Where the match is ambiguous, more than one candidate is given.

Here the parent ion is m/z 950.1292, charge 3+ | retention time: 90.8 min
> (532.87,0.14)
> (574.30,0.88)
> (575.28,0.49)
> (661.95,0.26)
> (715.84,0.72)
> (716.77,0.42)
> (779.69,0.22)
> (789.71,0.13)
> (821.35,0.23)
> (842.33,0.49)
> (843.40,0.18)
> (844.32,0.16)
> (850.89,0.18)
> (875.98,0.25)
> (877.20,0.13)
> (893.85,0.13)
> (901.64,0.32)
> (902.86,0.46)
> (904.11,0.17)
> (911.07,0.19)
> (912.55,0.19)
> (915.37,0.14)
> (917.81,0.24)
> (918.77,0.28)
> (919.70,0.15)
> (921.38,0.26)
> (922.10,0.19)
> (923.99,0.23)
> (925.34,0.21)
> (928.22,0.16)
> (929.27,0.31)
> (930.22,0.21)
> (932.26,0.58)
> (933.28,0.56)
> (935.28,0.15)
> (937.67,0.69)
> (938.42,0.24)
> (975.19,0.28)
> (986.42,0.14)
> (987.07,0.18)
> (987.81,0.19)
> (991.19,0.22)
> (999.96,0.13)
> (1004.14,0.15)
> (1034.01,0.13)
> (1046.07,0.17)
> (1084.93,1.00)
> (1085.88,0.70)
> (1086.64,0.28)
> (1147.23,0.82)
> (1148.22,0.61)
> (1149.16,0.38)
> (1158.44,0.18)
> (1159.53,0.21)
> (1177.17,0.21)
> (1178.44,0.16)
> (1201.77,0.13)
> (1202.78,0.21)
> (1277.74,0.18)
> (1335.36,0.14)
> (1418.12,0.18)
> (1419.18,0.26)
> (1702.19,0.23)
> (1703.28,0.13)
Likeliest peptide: DGSWSFPVVADEQPSVPM[+15.9949]WNPVLFK
Confidence in the match: fairly confident, 90%
Modifications: oxidation on M18 | Monoisotopic mass: 2847.3578 Da | Mass error: +2.8 ppm | Matched intensity: 41% | Backbone bonds with an ion: 10 of 24 | Order not shown by the fragments: D1-W4, P7-V8, D11-E12, P14-V16, P17-L23, F24-K25
Annotated peaks:
1147.23  y9+
574.30  y9++
715.84  y12++
779.69  y13++
901.64  y15++
937.67  y16++
987.07  y17++
1084.93  y19++
1158.44  y20++
1201.77  y21++
532.87  b5+
875.98  b8+
975.19  b9+
1046.07  b10+
1277.74  b23++
661.95  b6-H2O+
842.33  b16-H2O++
1148.22  y9+ isotope

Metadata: Protease for the digest: trypsin. Precursors were fragmented using CID. The fragment scans are low resolution (about ±0.5 m/z).